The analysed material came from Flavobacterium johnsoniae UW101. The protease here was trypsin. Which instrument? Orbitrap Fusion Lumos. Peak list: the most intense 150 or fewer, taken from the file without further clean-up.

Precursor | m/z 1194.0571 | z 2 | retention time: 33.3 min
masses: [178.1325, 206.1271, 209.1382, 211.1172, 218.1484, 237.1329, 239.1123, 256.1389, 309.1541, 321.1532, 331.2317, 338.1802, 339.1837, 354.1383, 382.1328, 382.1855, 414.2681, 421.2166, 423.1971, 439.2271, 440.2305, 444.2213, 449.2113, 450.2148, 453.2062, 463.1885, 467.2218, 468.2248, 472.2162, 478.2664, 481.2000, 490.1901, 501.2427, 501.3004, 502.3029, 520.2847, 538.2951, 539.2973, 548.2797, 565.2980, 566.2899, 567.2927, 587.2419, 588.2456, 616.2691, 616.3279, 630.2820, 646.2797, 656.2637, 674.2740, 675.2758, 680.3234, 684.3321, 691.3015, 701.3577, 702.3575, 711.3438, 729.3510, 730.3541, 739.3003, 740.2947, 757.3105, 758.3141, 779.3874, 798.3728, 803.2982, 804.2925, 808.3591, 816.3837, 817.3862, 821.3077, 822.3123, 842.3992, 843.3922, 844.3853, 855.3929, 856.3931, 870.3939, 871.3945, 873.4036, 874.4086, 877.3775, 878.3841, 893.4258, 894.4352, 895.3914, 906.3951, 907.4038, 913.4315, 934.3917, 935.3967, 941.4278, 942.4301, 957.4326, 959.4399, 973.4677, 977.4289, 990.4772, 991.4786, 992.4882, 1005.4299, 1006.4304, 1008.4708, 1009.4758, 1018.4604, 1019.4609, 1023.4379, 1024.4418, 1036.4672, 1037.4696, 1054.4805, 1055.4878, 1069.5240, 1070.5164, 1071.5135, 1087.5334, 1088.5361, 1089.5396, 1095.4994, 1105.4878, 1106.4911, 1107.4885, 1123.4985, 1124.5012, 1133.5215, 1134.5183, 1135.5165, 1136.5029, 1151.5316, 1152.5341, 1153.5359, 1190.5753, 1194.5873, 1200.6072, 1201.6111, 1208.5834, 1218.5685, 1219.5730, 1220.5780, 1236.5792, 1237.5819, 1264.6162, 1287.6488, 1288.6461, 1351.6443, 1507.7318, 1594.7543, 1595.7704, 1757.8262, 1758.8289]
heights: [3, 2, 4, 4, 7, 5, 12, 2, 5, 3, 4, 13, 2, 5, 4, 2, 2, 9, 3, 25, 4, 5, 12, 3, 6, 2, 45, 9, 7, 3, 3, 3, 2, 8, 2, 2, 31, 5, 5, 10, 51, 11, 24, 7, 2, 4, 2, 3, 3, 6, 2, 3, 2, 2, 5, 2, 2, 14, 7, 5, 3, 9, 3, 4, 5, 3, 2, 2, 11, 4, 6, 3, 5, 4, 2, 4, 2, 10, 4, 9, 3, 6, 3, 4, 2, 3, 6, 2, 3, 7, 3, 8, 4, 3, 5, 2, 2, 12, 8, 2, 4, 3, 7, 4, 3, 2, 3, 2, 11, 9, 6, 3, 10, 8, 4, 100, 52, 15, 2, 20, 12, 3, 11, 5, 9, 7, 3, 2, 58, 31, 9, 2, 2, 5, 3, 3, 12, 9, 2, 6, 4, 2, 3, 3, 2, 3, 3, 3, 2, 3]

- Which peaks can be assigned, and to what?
  1087.53 (y10-64); 1151.53 (y10); 1088.54 (y10-64 13C); 566.29 (b5); 467.22 (b4); 1152.53 (y10 13C); 538.30 (a5); 439.23 (a4); 587.24 (PPNYD internal); 1105.49 (b10-18); 1089.54 (y10-64 13C2); 729.35 (b6); 338.18 (THV internal); 1218.57 (b11-18); 239.11 (TH internal); 990.48 (y9-64); 1106.49 (b10-18 13C); 449.21 (b4-18); 567.29 (b5 13C); 1036.47 (b9); 816.38 (b7); 1123.50 (b10); 565.30 (y5); 1219.57 (b11-18 13C); 873.40 (b8); 1037.47 (b9 13C); 1133.52 (y10-18); 1153.54 (y10 13C2); 468.22 (b4 13C); 991.48 (y9-64 13C); 501.30 (y5-64); 1008.47 (a9); 1134.52 (y10-18 13C); 472.22 (PPNY internal); 218.15 (y2); 588.25 (PPNYD internal 13C); 730.35 (b6 13C); 1054.48 (y9); 453.21 (DTHV internal); 674.27 (PPNYDS internal); 1236.58 (b11); 539.30 (a5 13C); 701.36 (a6); 309.15 (PPN internal); 237.13 (HV internal); 354.14 (DTH internal); 798.37 (b7-18); 1124.50 (b10 13C); 548.28 (b5-18); 209.14 (HV-28 internal); 817.39 (b7 13C); 1237.58 (b11 13C); 855.39 (b8-18); 331.23 (y3); 1009.48 (a9 13C); 440.23 (a4 13C); 893.43 (y8-64); 616.33 (y6-64); 843.39 (y7); 779.39 (y7-64); 211.12 (TH-28 internal); 1595.77 (y15-64 13C); 1107.49 (b10-18 13C2); 680.32 (y6); 1287.65 (y12-64); 1135.52 (y10-18 13C2); 1055.49 (y9 13C); 1208.58 (a11); 490.19 (PNYD internal); 1758.83 (y16-64 13C); 478.27 (y4); 1507.73 (y14-64); 874.41 (b8 13C); 1288.65 (y12-64 13C); 957.43 (y8); 1594.75 (y15-64); 450.21 (b4-18 13C); 1018.46 (b9-18); 1264.62 (y11); 501.24 (THVY internal); 414.27 (y4-64); 1757.83 (y16-64); 1220.58 (b11-18 13C2); 675.28 (PPNYDS internal 13C); 711.34 (b6-18); 1095.50 (a10); 339.18 (THV internal 13C); 502.30 (y5-64 13C); 1019.46 (b9-18 13C); 856.39 (b8-18 13C); 894.44 (y8-64 13C); 1351.64 (y12); 992.49 (y9-64 13C2); 702.36 (a6 13C)

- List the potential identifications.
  {"LDTHVYSGYSIPPNYDSM(ox)IAK": "high"}

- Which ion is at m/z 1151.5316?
  Peak at m/z 1151.5316, assigned y10: the last 10 residues (PPNYDSMIAK), charge 1+.

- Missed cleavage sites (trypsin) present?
  No.

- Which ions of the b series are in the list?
  b4, b5, b6, b7, b8, b9, b10 and b11.